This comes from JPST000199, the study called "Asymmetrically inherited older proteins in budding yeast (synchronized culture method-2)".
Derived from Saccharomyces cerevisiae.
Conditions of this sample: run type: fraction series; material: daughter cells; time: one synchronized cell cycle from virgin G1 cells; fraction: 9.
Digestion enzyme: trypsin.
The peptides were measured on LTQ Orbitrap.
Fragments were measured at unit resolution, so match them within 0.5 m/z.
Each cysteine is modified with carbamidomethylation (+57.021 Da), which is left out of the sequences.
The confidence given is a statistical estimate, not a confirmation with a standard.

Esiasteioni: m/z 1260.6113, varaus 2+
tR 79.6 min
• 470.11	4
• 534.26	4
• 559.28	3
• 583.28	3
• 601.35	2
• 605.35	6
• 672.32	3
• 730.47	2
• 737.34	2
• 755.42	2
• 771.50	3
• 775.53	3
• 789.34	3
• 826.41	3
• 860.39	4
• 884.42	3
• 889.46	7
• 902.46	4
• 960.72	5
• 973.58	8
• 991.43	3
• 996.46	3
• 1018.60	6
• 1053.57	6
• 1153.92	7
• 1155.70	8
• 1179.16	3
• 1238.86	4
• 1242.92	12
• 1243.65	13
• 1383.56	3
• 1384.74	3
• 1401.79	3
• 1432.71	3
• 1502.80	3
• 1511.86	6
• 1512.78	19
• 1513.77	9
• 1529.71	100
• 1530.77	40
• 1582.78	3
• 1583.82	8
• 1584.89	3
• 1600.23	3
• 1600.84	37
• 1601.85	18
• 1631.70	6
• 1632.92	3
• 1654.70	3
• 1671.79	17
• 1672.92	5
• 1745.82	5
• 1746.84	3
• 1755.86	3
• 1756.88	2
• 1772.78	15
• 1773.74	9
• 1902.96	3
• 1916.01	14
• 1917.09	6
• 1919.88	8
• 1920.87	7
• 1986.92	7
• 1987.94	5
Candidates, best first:
* ITAESVFTAAPYNHENGIACINK (confident)
Chemical formula: C110H170N30O36S; Bonds covered: 13 of 22; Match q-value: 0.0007; Organism: Saccharomyces cerevisiae; Measured neutral mass: 2519.208 Da; Order taken from the database: I1-E4, S5-V6, Y12-N13, G17-I18, C20-K23
Assignments: y13 at 1529.71, y13 iso1 at 1530.77, y14 at 1600.84, y13-NH3 at 1512.78, y14 iso1 at 1601.85, y15 at 1671.79, y16 at 1772.78, b18 at 1916.01, y13-NH3 iso1 at 1513.77, y16 iso1 at 1773.74, b10-H2O at 973.58, y10 at 1155.70, y14-NH3 at 1583.82, y17 at 1919.88, y8 at 889.46, y17 iso1 at 1920.87, b19 at 1986.92, b18 iso1 at 1917.09, b15 at 1631.70, y13-H2O at 1511.86, y5 at 605.35, y9 at 1018.60, y19++ at 1053.57, y15 iso1 at 1672.92, b16 at 1745.82, b19 iso1 at 1987.94, b9-H2O at 902.46, y4 at 534.26, y14-NH3 iso1 at 1584.89, b14 at 1502.80, b16 iso1 at 1746.84, y14-H2O at 1582.78, y12 at 1432.71, b10 at 991.43, y17-NH3 at 1902.96, y16-NH3 at 1755.86, y7 at 775.53, y15-NH3 at 1654.70, b6-H2O at 583.28, b6 at 601.35, y16-NH3 iso1 at 1756.88, b7-H2O at 730.47